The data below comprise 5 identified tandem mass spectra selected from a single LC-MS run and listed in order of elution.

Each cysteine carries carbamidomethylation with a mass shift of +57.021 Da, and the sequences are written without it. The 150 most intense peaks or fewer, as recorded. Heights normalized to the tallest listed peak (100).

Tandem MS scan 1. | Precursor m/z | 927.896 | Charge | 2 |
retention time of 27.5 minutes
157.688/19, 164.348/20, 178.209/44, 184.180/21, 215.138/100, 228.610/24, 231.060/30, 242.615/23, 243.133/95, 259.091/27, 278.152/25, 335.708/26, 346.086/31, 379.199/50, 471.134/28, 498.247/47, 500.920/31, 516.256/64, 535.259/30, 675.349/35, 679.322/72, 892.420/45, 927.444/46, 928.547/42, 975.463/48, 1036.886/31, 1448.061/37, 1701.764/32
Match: IEEDDDVM[+15.9949]NVYHTMK
Reliability: 0.90
Lower-ranked matches: none close
Calculated mass: 1853.7812 Da | Intensity explained: 52% | Bond coverage: 5 of 14 | Taxon: Flavobacterium johnsoniae | Neutral mass: 1853.777 Da
Assignments:
215.14 → a2
231.06 → internal-DD
243.13 → b2
259.09 → internal-EE
278.15 → y2
346.09 → internal-DDD
379.20 → y3
498.25 → y4-H2O
516.26 → y4
679.32 → y5
975.46 → y8-CH4SO

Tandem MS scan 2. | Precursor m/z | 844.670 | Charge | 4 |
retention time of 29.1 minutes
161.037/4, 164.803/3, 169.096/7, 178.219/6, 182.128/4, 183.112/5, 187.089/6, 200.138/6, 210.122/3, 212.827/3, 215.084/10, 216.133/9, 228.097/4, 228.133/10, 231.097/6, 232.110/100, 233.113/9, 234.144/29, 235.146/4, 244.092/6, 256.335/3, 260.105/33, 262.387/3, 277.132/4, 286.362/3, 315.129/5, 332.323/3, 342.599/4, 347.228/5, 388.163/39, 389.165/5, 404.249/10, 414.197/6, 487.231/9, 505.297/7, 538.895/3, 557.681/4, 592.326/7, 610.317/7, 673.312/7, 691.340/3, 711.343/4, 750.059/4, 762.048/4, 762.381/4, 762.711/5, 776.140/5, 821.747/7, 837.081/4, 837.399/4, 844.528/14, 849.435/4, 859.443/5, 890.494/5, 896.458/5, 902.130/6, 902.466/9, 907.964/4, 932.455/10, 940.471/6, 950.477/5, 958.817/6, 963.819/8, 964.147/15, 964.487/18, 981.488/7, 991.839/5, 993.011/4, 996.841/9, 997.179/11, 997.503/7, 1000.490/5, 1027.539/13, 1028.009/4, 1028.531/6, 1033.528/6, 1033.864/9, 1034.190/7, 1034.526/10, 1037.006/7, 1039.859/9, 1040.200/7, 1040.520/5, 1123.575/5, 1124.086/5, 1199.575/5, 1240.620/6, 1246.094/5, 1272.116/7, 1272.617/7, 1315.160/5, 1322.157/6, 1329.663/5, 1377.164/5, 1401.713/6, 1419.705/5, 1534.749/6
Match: CVQVADQLTDNRVHGVLDRGDHANISTGISK
Reliability: 0.90
Lower-ranked matches: none close
Calculated mass: 3374.6749 Da | Intensity explained: 49% | Bond coverage: 10 of 30 | Taxon: Flavobacterium johnsoniae | Neutral mass: 3374.651 Da
Assignments:
200.14 → internal-VQ-CO
216.13 → y2-H2O
228.13 → internal-VQ
232.11 → a2
233.11 → a2 isotope
234.14 → y2
235.15 → y2 isotope
244.09 → internal-DQ
260.11 → b2
315.13 → internal-ADQ
347.23 → y3
388.16 → b3
389.17 → b3 isotope
404.25 → y4
414.20 → internal-QVAD
487.23 → b4
505.30 → y5
592.33 → y6
890.49 → y9
963.82 → y27 3+
964.15 → y27 3+ isotope
964.49 → y27 3+ 2nd isotope
996.84 → y28 3+
997.18 → y28 3+ isotope
1027.54 → y10

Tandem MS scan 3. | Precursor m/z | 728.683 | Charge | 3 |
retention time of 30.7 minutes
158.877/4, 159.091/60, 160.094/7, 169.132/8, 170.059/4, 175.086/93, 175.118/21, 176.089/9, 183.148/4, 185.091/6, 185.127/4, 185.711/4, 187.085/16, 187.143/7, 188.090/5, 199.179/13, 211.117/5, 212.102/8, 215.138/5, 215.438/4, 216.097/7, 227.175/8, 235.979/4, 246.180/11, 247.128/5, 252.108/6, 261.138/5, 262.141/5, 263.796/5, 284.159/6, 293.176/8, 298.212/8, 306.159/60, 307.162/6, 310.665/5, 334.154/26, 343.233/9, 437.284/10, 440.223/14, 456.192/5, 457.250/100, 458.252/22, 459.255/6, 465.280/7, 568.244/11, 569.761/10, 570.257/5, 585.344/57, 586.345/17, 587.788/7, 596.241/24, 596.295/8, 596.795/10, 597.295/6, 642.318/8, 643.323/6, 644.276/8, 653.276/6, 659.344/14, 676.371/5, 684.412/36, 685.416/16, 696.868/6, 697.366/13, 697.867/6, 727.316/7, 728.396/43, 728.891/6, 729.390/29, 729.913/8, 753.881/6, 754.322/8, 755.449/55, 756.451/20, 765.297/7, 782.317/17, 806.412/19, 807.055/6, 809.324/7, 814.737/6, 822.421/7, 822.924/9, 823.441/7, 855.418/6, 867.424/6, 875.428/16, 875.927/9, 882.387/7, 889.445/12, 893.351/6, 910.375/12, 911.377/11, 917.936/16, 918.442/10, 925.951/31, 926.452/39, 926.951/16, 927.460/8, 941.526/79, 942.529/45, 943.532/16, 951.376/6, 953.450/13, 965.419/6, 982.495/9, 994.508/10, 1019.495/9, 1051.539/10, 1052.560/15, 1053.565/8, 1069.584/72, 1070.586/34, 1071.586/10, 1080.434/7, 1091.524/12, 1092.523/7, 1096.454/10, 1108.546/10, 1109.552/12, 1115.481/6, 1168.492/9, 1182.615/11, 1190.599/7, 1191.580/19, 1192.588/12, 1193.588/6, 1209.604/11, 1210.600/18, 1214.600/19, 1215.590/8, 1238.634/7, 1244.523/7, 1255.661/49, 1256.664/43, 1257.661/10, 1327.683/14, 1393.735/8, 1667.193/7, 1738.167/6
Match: FWTNENHWQWAVKPNAR
Reliability: 0.99
Lower-ranked matches: none close
Calculated mass: 2183.0449 Da | Intensity explained: 53% | Bond coverage: 12 of 16 | Taxon: Flavobacterium johnsoniae | Neutral mass: 2183.027 Da
Assignments:
159.09 → immonium W
160.09 → immonium W isotope
175.12 → y1
212.10 → internal-PN
216.10 → internal-TN
252.11 → internal-NH
293.18 → y5 2+
306.16 → a2
307.16 → a2 isotope
334.15 → b2
440.22 → y4-NH3
456.19 → b7-H2O 2+
457.25 → y4
458.25 → y4 isotope
459.26 → y4 2nd isotope
585.34 → y5
586.35 → y5 isotope
684.41 → y6
685.42 → y6 isotope
696.87 → y11 2+
753.88 → y12 2+
755.45 → y7
756.45 → y7 isotope
875.43 → y14 2+
875.93 → y14 2+ isotope
925.95 → y15 2+
926.45 → y15 2+ isotope
926.95 → y15 2+ 2nd isotope
927.46 → y15 2+ 3rd isotope
941.53 → y8
942.53 → y8 isotope
943.53 → y8 2nd isotope
1052.56 → y9-NH3
1053.57 → y9-NH3 isotope
1069.58 → y9
1070.59 → y9 isotope
1071.59 → y9 2nd isotope
1092.52 → precursor 2+
1238.63 → y10-NH3
1255.66 → y10
1256.66 → y10 isotope
1257.66 → y10 2nd isotope

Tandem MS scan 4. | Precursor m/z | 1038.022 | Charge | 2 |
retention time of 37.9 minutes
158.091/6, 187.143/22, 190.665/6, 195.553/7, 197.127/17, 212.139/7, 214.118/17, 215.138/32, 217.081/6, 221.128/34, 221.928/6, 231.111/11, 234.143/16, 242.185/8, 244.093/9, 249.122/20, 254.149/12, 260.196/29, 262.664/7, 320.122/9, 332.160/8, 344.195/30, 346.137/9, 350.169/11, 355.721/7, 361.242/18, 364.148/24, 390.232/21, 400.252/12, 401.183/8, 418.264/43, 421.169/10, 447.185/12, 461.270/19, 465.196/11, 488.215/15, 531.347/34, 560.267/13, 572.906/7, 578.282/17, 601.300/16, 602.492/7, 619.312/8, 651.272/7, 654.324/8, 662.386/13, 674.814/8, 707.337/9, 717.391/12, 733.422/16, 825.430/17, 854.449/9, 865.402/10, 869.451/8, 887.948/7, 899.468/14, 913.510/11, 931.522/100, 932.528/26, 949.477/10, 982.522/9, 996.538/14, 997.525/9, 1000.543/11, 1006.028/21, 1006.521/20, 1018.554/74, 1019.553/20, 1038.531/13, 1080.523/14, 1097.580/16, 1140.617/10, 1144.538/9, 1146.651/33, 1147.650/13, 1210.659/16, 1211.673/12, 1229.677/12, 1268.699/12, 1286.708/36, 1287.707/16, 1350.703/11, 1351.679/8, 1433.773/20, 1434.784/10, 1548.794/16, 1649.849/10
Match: ITFTDFGM[+15.9949]KSPTAMLGTIK
Reliability: 0.99
Lower-ranked matches: none close
Calculated mass: 2074.0479 Da | Intensity explained: 70% | Bond coverage: 12 of 18 | Taxon: Flavobacterium johnsoniae | Neutral mass: 2074.029 Da
Assignments:
187.14 → a2
197.13 → b2-H2O
215.14 → b2
217.08 → internal-TD
221.13 → internal-TF-CO
231.11 → internal-TF-H2O
242.19 → y2-H2O
249.12 → internal-TF
260.20 → y2
320.12 → internal-DFG
332.16 → internal-TFT-H2O
344.20 → b3-H2O
346.14 → internal-FTD-H2O
350.17 → internal-TFT
361.24 → y3
364.15 → internal-FTD
400.25 → y4-H2O
401.18 → internal-PTAM
418.26 → y4
421.17 → internal-TDFG
465.20 → internal-TFTD
531.35 → y5
560.27 → b5-H2O
578.28 → b5
662.39 → y6
707.34 → b13 2+
733.42 → y7
865.40 → b8-CH4SO
913.51 → y9-H2O
931.52 → y9
932.53 → y9 isotope
1000.54 → y10-H2O
1006.03 → precursor-CH4SO 2+
1006.52 → precursor-CH4SO 2+ isotope
1018.55 → y10
1019.55 → y10 isotope
1080.52 → b10-CH4SO
1144.54 → b10
1146.65 → y11
1147.65 → y11 isotope
1229.68 → y12-CH4SO
1286.71 → y13-CH4SO
1287.71 → y13-CH4SO isotope
1350.70 → y13
1433.77 → y14-CH4SO
1434.78 → y14-CH4SO isotope
1548.79 → y15-CH4SO
1649.85 → y16-CH4SO

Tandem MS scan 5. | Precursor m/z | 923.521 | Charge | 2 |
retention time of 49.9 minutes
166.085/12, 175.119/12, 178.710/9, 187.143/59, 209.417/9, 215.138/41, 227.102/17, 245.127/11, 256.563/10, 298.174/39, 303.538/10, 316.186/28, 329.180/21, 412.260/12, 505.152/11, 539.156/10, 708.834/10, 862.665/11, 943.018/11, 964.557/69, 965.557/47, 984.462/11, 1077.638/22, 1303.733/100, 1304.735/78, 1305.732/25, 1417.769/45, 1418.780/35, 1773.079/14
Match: TITINPEIPFIFLTAR
Reliability: 0.90
Lower-ranked matches: none close
Calculated mass: 1845.0400 Da | Intensity explained: 82% | Bond coverage: 7 of 15 | Taxon: Flavobacterium johnsoniae | Neutral mass: 1845.027 Da
Assignments:
175.12 → y1
187.14 → a2
215.14 → b2
227.10 → internal-PE
245.13 → internal-PF
298.17 → b3-H2O
316.19 → b3
329.18 → internal-TIN
964.56 → y8
965.56 → y8 isotope
1077.64 → y9
1303.73 → y11
1304.74 → y11 isotope
1305.73 → y11 2nd isotope
1417.77 → y12
1418.78 → y12 isotope

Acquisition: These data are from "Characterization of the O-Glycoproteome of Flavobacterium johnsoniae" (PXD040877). Sample from Flavobacterium johnsoniae UW101. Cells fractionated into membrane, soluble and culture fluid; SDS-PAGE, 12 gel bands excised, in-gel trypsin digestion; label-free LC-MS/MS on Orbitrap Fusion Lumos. Sample details: strain: UW101; material: soluble fraction; extract: SDS-PAGE gel bands, trypsin digest. Proteins were cut into peptides with trypsin. The mass spectrometer used for acquisition was Orbitrap Fusion Lumos.